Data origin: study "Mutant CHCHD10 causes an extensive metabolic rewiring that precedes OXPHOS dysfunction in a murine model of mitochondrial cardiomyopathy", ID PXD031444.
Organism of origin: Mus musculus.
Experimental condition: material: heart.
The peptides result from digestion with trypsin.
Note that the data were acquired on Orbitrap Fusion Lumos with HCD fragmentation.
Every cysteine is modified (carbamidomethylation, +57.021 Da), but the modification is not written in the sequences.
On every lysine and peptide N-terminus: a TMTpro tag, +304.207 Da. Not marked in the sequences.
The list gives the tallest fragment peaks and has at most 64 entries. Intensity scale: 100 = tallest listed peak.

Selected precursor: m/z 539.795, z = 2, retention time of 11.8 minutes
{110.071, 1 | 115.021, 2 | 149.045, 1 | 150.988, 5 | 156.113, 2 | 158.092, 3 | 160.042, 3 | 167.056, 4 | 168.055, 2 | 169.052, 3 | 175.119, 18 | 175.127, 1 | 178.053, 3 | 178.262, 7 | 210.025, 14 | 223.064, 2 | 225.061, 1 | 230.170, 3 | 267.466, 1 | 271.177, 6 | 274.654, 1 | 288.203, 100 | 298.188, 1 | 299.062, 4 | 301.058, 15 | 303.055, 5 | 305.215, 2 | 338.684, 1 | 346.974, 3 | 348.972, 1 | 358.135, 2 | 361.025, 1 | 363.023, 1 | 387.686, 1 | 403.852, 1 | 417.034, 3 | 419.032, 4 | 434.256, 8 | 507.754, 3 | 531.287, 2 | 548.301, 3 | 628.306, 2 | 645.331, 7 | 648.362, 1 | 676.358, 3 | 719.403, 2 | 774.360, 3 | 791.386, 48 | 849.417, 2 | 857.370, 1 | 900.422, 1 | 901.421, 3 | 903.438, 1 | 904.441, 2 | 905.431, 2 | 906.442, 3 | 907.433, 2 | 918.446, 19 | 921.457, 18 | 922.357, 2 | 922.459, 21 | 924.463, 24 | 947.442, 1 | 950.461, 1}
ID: EGGENIR (uncertain, 60%)
Neutral mass: 1077.575 Da
What each peak is: 158.092: y1-NH3 | 175.119: y1 | 271.177: y2-NH3 | 288.203: y2 | 305.215: tag ion | 358.135: int GGEN | 434.256: b1 | 531.287: y4 | 548.301: b3 | 628.306: y6-NH3 | 645.331: y6 | 774.360: b5-NH3 | 791.386: b5